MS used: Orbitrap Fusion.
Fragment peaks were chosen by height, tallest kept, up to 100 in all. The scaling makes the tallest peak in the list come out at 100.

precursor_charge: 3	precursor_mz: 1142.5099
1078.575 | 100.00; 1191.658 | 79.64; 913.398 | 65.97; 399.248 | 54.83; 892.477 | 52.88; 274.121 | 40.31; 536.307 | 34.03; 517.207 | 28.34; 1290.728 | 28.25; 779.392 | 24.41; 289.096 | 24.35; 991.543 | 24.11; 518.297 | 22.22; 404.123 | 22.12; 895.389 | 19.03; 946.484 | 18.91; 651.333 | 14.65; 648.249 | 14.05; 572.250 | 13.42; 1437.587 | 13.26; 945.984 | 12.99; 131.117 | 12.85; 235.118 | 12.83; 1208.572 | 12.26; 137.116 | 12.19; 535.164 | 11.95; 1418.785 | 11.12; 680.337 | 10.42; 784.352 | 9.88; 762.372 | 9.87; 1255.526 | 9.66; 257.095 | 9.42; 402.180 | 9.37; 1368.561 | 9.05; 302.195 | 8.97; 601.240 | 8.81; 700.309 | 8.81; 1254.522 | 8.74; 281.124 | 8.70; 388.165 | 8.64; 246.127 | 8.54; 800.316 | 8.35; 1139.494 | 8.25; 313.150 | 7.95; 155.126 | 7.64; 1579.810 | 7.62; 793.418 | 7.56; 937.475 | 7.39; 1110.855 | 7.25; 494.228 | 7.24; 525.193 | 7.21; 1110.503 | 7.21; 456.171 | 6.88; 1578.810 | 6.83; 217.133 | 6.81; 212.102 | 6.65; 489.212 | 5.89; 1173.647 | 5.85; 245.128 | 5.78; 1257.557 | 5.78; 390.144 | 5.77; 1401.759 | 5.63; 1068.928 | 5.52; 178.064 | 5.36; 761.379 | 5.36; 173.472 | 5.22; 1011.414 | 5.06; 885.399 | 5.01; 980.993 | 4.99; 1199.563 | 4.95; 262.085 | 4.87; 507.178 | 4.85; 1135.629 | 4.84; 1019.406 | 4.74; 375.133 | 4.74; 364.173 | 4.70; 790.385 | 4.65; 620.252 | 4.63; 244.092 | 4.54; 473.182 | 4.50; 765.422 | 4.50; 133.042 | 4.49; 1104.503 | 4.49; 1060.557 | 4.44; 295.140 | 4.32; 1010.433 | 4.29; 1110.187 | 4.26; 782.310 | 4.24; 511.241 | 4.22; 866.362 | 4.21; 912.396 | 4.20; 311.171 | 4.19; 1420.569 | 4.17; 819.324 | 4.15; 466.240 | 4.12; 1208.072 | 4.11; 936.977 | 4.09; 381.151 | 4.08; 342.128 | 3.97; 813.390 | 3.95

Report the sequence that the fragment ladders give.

The neutral mass calculated from the precursor m/z 1142.5099 and charge 3+ is 3424.508 Da.

y-ion series, C-terminus onward, starting at 19.018 (water plus a proton):
y1 155.126: +136.108 = K(+8.01)
y2 302.195: +147.069 = F
y3 399.248: +97.053 = P
y4 536.307: +137.059 = H
y5 651.333: +115.026 = D
y6 779.392: +128.059 = Q
y7 892.477: +113.085 = L/I
y8 991.543: +99.066 = V
y9 1078.575: +87.032 = S
y10 1191.658: +113.083 = L/I
y11 1290.728: +99.070 = V
y12 1418.785: +128.057 = Q
y13 1578.810: +160.025 = C(+57.02)
Delta mass, final y ion to intact peptide (MH+): 1846.71 = a stretch that the mass alone does not identify

b ladder from the N-terminus, baseline proton = 1.007:
b2 274.121: +273.114 = possibly C(+57.02) + L/I, or S + W (order not shown)
b3 402.180: +128.059 = Q
b4 517.207: +115.027 = D
b5 648.249: +131.042 = M
b6 784.352: +136.103 = K(+8.01)
b7 913.398: +129.046 = E
b9 1139.494: +226.096 = possibly E + P (order not shown)
b10 1254.522: +115.028 = D
b11 1368.561: +114.039 = N

Given the precursor mass, the b ion at 1368.561 and the y ion at 1578.810 break bonds that are 479.15 apart: a stretch that the mass alone does not identify

These singly charged ions give only part of the sequence: [273.114]QDMK[Label:13C(6)15N(2)]E[226.096]DN[479.15]C[Carbamidomethyl]QVLSVLQDHPFK[Label:13C(6)15N(2)]. L = Leu or Ile.

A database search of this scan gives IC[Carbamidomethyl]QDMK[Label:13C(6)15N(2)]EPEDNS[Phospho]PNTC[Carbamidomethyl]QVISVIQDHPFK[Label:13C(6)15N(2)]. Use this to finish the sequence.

273.114 = IC[Carbamidomethyl] (calculated 273.115)
226.096 = PE (calculated 226.095)
479.15 = S[Phospho]PNT (calculated 479.142)
Total: 3424.511 Da calculated, 3424.508 Da from the precursor.

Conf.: confident
Peaks accounted for: y(1) at 155.126, y(2) at 302.195, y(3) at 399.248, y(4) at 536.307, y(5) at 651.333, y(6) at 779.392, y(7) at 892.477, y(8) at 991.543, y(9) at 1078.575, y(10) at 1191.658, y(11) at 1290.728, y(12) at 1418.785, y(13) at 1578.810, y(16)²⁺ at 945.984, b(2) at 274.121, b(3) at 402.180, b(4) at 517.207, b(5) at 648.249, b(6) at 784.352, b(7) at 913.398, b(9) at 1139.494, b(10) at 1254.522, b(11) at 1368.561, y(1)-H2O at 137.116, y(4)-H2O at 518.297, y(6)-H2O at 761.379, y(6)-NH3 at 762.372, y(9)-H2O at 1060.557, y(10)-H2O at 1173.647, y(12)-NH3 at 1401.759, y(16)-H2O²⁺ at 936.977, y(16)-NH3²⁺ at 937.475, y(21)-H3PO4²⁺ at 1208.072, b(7)-H2O at 895.389, b(12)-H3PO4 at 1437.587, b(17)-H3PO4²⁺ at 1019.406, a(2) at 246.127, a(4) at 489.212, a(5) at 620.252, a(7) at 885.399, int PN at 212.102, int PF-CO at 217.133, int HP at 235.118, int QD at 244.092, int PF at 245.128, int TC[Carbamidomethyl] at 262.085, int C[Carbamidomethyl]Q at 289.096, int PNT-H2O at 295.140, int PNT at 313.150, int PED at 342.128, int QDM at 375.133, int QDH at 381.151, int C[Carbamidomethyl]QV at 388.165, int TC[Carbamidomethyl]Q at 390.144, int C[Carbamidomethyl]QD at 404.123, int PEDN at 456.171, int PNTC[Carbamidomethyl] at 473.182, int IQDH at 494.228, int QDMK[Label:13C(6)15N(2)] at 511.241, int C[Carbamidomethyl]QDM at 535.164, int PNTC[Carbamidomethyl]Q at 601.240, int PNTC[Carbamidomethyl]QV at 700.309, imm. C(cam) at 133.042, y(16)²⁺ iso1 at 946.484, b(10) iso1 at 1255.526, y(13) iso1 at 1579.810